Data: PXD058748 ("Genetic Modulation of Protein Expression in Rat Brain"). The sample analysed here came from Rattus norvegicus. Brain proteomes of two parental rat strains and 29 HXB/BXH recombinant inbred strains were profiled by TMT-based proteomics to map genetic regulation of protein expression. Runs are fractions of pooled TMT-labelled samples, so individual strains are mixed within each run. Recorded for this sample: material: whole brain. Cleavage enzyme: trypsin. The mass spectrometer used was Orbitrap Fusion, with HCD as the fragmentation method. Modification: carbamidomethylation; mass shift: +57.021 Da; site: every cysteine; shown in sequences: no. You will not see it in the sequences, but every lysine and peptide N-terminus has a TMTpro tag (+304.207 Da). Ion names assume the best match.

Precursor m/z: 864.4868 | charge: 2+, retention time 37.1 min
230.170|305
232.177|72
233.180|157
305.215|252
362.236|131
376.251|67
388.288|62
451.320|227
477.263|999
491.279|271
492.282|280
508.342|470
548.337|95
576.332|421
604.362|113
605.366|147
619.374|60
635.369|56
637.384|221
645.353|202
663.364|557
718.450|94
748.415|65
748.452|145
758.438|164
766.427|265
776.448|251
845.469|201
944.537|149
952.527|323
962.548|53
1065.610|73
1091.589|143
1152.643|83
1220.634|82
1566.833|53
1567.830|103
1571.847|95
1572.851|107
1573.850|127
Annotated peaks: 451.320 y(1); 508.342 y(2); 637.384 y(3); 766.427 y(4); 952.527 y(6); 1065.610 y(7); 1152.643 y(8); 362.236 b(1); 477.263 b(2); 576.332 b(3); 663.364 b(4); 776.448 b(5); 962.548 b(7); 1091.589 b(8); 1220.634 b(9); 619.374 y(3)-H2O; 748.415 y(4)-H2O; 645.353 b(4)-H2O; 758.438 b(5)-H2O; 845.469 b(6)-H2O; 944.537 b(7)-H2O; 548.337 a(3); 635.369 a(4); 748.452 a(5); 305.215 intact tag
Peptide matches:
1. GDVSISVEEGK, 99%
PTMs: only the fixed ones; Monoisotopic mass: 1726.9598 Da; Mass error: -0.4 ppm; Backbone bonds with an ion: 9 of 10; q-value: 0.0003; Order not shown by the fragments: S6-V7